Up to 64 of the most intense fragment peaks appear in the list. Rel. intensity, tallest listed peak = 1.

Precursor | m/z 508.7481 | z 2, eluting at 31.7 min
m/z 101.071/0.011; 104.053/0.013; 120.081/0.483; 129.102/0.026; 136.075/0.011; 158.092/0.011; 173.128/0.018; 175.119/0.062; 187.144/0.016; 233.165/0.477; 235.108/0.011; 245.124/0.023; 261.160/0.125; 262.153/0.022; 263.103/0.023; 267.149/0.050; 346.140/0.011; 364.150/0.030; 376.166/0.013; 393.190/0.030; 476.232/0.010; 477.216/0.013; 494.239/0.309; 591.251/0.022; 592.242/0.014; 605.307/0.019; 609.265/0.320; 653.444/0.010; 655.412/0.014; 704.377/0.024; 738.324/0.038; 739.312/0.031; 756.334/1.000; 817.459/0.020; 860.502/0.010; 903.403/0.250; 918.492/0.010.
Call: LFFDTMSR, confident
Modified residues: none
Molecular formula: C46H69N11O13S
Precursor mass error: +1.9 ppm
Intensity explained: 93%
Bonds covered: 7 of 7
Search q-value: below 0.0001
Protein: Isocitrate dehydrogenase [NADP] (Amuc_1880, B2UN83)
Taxon: Akkermansia muciniphila
Observed mass: 1015.482 Da
Order taken from the database: none
Matched peaks: 104.053: M immonium | 120.081: F immonium | 158.092: y1-NH3 | 175.119: y1 | 233.165: a2 | 235.108: internal FD-CO | 245.124: y2-NH3 | 261.160: b2 | 262.153: y2 | 263.103: internal FD | 346.140: internal FDT-H2O | 364.150: internal FDT | 376.166: y3-NH3 | 393.190: y3 | 476.232: y4-H2O | 477.216: y4-NH3 | 494.239: y4 | 591.251: y5-H2O | 592.242: y5-NH3 | 609.265: y5 | 738.324: y6-H2O | 739.312: y6-NH3 | 756.334: y6 | 903.403: y7

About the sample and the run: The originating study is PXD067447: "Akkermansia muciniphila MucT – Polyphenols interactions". The sample comes from Akkermansia muciniphila ATCC BAA-835. Recorded for this sample: strain: MucT (ATCC BAA-835); material: cells; medium: basal medium; treatment: vehicle control; time: 21 h. Proteins were cut into peptides with trypsin. Fragmentation: HCD; instrument: Orbitrap Exploris 480.